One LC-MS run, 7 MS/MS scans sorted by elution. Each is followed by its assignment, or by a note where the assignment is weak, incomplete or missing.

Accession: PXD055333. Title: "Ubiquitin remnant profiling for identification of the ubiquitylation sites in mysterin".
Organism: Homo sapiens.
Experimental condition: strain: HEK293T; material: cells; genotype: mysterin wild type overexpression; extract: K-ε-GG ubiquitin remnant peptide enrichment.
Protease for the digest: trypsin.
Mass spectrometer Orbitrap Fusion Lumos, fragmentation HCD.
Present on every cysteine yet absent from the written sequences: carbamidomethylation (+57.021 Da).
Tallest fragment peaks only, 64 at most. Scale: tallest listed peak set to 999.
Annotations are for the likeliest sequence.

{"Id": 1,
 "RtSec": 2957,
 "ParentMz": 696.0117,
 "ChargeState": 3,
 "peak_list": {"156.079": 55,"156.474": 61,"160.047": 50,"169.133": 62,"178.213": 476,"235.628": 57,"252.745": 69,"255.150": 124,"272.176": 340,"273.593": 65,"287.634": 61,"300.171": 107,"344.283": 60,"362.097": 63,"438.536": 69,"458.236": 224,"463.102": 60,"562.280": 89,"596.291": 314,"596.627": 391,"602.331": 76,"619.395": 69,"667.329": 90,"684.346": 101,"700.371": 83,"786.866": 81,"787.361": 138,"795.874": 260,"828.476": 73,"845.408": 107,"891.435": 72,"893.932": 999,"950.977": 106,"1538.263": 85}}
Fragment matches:
458.236: y4
700.371: y5
828.476: y6
667.329: y11^2+
795.874: y13^2+
845.408: y14^2+
893.932: y15^2+
596.291: y15^3+
300.171: b2
786.866: y13-H2O^2+
787.361: y13-NH3^2+
272.176: a2
596.627: y15^3+ isotope
Hits: {"WLPVQESSTDDKK(gg)PGER": "good, 85%", "WLPVQESSTDDK(gg)KPGER": "speculative, 5%"}
These differ only in where the modification sits.
Molecular formula: C89H140N26O32; Cleavages seen: 7 of 16; Source protein: Signal peptidase complex subunit 1 (SPCS1, Q9Y6A9)

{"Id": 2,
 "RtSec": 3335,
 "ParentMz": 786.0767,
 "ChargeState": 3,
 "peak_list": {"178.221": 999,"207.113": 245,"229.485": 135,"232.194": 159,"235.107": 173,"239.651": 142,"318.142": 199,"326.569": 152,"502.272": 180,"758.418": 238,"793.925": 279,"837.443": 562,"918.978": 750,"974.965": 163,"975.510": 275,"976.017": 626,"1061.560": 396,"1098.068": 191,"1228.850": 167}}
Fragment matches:
758.418: y12^2+
793.925: y13^2+
837.443: y14^2+
918.978: y15^2+
975.510: y16^2+
1061.560: y18^2+
235.107: b2
318.142: b3-H2O
502.272: b5-H2O
207.113: a2
976.017: y16^2+ isotope
Hits: {"YATALYSAASKQNKLEQVEK(gg)": "tentative, 40%", "YATALYSAASK(gg)QNKLEQVEK": "speculative, 30%", "YATALYSAASKQNK(gg)LEQVEK": "speculative, 20%"}
These differ only in where the modification sits.
Source protein: ATP synthase peripheral stalk subunit OSCP, mitochondrial (ATP5PO, P48047)

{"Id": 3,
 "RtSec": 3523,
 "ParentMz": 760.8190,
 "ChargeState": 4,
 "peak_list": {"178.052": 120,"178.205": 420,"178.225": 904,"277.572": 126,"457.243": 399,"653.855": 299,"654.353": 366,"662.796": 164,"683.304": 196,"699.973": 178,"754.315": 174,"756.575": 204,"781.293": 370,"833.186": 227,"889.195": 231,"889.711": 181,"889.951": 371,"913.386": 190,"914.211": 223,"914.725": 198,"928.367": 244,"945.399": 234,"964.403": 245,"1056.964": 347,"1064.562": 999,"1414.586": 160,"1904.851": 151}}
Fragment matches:
683.304: y5
945.399: y7
662.796: y9^2+
913.386: y13^2+
1056.964: y16^2+
781.293: b6
928.367: b7
756.575: p-NH3^4+
Hits: {"CRDDSFFGETSHNYHK(gg)FDSEYER": "good, 90%"}
Molecular formula: C130H178N38O46S; Cleavages seen: 6 of 22; Source protein: Matrin-3 (MATR3, P43243)

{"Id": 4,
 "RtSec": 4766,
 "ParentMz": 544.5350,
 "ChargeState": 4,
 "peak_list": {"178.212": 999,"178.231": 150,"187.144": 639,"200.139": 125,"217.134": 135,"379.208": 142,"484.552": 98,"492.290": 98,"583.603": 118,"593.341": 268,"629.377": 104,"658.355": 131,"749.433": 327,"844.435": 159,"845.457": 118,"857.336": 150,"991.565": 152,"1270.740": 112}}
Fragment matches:
379.208: y3
492.290: y4
593.341: y5
749.433: y7
991.565: y8
187.144: a2
Hits: {"TICSHVQNMIK(gg)GVTLGFR": "good, 90%"}
Molecular formula: C93H155N29O27S2; Cleavages seen: 5 of 17; Source protein: Large ribosomal subunit protein uL6 (RPL9, P32969)

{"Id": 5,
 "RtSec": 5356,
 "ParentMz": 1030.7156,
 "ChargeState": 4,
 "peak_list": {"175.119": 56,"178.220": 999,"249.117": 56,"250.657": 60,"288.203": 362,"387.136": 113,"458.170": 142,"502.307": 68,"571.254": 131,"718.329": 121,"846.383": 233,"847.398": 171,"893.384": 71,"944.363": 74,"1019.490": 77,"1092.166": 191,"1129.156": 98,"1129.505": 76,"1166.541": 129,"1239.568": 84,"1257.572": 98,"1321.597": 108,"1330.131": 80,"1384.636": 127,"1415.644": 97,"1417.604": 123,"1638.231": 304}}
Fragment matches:
175.119: y1
288.203: y2
502.307: y4
1019.490: y7
1166.541: y8
1321.597: y21^2+
1415.644: y23^2+
1092.166: y27^3+
387.136: b3
458.170: b4
571.254: b5
718.329: b6
846.383: b7
Hits: {"CPEALFQPSFLGMESCGIHETTFNSIM(ox)K(gg)CDVDIR": "good, 90%"}
Molecular formula: C175H271N47O58S5; Cleavages seen: 12 of 33

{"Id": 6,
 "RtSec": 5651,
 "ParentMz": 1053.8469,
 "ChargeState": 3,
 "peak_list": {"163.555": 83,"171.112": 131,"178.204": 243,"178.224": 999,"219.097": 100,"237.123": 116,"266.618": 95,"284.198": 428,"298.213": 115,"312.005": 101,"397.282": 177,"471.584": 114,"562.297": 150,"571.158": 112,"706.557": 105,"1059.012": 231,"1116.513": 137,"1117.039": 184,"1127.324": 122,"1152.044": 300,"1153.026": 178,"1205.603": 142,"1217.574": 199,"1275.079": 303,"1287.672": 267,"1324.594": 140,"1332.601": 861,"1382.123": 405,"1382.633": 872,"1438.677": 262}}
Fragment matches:
562.297: y6
1059.012: y19^2+
1116.513: y20^2+
1152.044: y21^2+
1217.574: y22^2+
1275.079: y23^2+
1332.601: y24^2+
1382.123: y25^2+
1438.677: y26^2+
171.112: b2
284.198: b3
397.282: b4
298.213: AIL internal
1382.633: y25^2+ isotope
Hits: {"VAILVDDMADTCGTICHAADK(gg)LLSAGATR": "good, 90%"}
Molecular formula: C130H219N39O46S3; Cleavages seen: 10 of 28; Source protein: Ribose-phosphate pyrophosphokinase 1 (PRPS1, P60891)

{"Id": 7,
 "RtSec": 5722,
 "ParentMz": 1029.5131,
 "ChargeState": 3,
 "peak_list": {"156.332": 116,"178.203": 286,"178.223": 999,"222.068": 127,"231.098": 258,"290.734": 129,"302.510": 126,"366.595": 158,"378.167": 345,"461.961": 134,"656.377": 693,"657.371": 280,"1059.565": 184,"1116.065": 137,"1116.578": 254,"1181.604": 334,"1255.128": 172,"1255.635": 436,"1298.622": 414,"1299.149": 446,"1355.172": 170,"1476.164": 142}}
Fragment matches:
656.377: y6
1255.635: y10
1116.065: y19^2+
1181.604: y20^2+
1255.128: y21^2+
1298.622: y22^2+
1355.172: y23^2+
231.098: b2
378.167: b3
Hits: {"TEFLSFMNTELAAFTKNQK(gg)DPGVLDR": "good, 85%", "TEFLSFMNTELAAFTK(gg)NQKDPGVLDR": "speculative, 5%"}
These differ only in where the modification sits.
Molecular formula: C136H212N36O44S; Cleavages seen: 8 of 25; Source protein: Protein S100-A11 (S100A11, P31949)